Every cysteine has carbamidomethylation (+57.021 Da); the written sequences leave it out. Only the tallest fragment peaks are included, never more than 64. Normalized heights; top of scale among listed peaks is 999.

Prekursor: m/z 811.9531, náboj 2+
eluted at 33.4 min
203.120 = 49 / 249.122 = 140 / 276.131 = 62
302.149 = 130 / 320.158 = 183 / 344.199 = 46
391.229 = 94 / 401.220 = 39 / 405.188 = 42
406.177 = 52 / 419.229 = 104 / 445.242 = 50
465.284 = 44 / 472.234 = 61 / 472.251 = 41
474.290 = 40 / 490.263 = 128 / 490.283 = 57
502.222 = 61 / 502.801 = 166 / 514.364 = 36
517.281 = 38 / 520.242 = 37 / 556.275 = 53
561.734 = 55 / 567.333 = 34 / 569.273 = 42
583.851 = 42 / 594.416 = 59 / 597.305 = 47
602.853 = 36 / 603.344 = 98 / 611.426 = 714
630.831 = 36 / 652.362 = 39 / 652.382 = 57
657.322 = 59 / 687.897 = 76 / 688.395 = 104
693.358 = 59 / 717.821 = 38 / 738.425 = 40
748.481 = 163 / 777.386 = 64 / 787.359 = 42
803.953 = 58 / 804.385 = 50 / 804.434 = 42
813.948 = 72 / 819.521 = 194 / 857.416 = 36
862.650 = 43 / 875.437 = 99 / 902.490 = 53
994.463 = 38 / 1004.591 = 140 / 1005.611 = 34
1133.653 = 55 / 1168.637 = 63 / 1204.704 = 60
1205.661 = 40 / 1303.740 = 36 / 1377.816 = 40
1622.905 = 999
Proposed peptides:
#1 FTAVAEGQAHPLILR: confident, 99%
Calculated monoisotopic mass: 1621.8940 Da
Mass error: -1.5 ppm
Share of listed intensity explained: 67%
Protein match: Phosphotransferase family protein (CCNA_01291, A0A0H3C923)
Position in protein: 38-52
Observed mass: 1621.892 Da
Order not fixed by the main ion series: L12-R15
Peaks accounted for: 249.12 (b(2)), 302.15 (b(3)-18), 320.16 (b(3)), 401.22 (b(4)-18), 419.23 (b(4)), 472.25 (b(5)-18), 474.29 (y(8)^2+), 490.26 (b(5)), 502.80 (y(9)^2+), 514.36 (y(4)), 567.33 (y(10)^2+), 602.85 (y(11)^2+), 611.43 (y(5)), 652.38 (y(12)^2+), 687.90 (y(13)^2+), 688.40 (y(13)^2+ M+1), 738.43 (y(14)^2+), 748.48 (y(6)), 787.36 (b(8)-17), 804.39 (b(8)), 819.52 (y(7)), 857.42 (b(9)-18), 875.44 (b(9)), 994.46 (b(10)-18), 1004.59 (y(9)), 1133.65 (y(10)), 1303.74 (y(12)), 1622.91 (parent)

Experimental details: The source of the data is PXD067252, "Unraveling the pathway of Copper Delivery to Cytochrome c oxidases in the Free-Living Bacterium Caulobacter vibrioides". Species of origin: Caulobacter vibrioides NA1000. The sample: strain: NA1000; material: whole cells. Protein digestion was performed with trypsin. What were the spectra measured on? timsTOF Pro.